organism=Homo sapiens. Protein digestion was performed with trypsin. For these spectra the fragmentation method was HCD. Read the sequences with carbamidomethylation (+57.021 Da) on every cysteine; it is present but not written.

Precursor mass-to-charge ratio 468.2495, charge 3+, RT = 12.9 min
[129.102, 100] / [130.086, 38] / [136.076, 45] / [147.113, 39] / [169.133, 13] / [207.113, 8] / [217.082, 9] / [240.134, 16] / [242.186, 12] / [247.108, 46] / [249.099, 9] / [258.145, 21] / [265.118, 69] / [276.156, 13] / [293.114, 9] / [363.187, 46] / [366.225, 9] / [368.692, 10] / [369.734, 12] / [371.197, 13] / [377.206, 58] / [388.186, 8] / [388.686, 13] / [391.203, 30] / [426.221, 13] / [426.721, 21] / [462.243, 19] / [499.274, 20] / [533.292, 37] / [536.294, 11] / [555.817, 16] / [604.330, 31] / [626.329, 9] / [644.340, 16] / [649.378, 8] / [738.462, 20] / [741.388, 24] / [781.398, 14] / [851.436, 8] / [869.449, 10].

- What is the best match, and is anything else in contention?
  {"EYLKQHAAVSEK": 0.99}

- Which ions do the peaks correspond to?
  147.113: y1
276.156: y2
363.187: y3
533.292: y5
604.330: y6
741.388: y7
371.197: y7(2+)
869.449: y8
499.274: y9(2+)
555.817: y10(2+)
293.114: b2
129.102: y1-H2O
130.086: y1-NH3
258.145: y2-H2O
851.436: y8-H2O
426.221: y8-H2O(2+)
388.186: b3-H2O
644.340: b5-H2O
781.398: b6-H2O
391.203: b6-H2O(2+)
426.721: b7-H2O(2+)
265.118: a2
462.243: prec-H2O(3+)
217.082: internal SE
242.186: internal LK
136.076: Imm-Y

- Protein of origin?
  Sister chromatid cohesion protein PDS5 homolog B (PDS5B, Q9NTI5), residues 971 to 982.